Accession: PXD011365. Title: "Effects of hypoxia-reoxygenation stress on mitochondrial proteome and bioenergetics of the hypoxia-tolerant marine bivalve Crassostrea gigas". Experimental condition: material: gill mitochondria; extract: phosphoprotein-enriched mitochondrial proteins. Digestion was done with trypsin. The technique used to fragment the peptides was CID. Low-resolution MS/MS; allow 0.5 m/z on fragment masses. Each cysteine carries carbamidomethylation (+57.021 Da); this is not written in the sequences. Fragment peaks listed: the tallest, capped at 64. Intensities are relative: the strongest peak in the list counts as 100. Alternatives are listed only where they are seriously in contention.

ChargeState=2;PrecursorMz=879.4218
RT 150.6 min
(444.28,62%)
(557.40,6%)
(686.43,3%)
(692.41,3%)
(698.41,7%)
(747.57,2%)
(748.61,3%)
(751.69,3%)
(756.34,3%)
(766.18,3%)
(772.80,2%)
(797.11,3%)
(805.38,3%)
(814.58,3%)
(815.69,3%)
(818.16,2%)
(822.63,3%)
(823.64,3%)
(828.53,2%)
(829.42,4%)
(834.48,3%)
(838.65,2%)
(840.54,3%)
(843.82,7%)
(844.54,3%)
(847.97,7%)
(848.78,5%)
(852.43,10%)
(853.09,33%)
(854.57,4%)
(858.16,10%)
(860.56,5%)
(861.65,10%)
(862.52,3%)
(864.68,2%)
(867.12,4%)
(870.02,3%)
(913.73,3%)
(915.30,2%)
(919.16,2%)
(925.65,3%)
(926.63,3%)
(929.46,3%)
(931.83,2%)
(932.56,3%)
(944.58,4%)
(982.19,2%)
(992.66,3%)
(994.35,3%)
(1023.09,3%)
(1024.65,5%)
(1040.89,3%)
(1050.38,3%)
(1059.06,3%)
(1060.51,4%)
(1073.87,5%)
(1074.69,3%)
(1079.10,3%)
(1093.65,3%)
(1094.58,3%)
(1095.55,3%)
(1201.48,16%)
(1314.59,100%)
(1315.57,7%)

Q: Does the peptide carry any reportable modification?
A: Yes, modified as follows: acetylation on the N-terminus.

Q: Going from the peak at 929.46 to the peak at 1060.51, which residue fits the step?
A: Spacing 131.05 -> methionine (M), residue mass 131.04.

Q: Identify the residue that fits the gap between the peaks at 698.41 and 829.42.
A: A difference of 131.01 is observed; it matches methionine (M), residue mass 131.04.

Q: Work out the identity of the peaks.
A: y4 at 444.28; y6 +EI at 686.43; y8 +DQ at 929.46; y9 +M at 1060.51; b6 at 698.41; b7 +M at 829.42; b8 +D at 944.58; b10 +QE at 1201.48; b11 +I at 1314.59; b11 M+1 at 1315.57

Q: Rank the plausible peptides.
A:
#1 [+42.0106]-AELTQLMDQEIPDGR	almost certain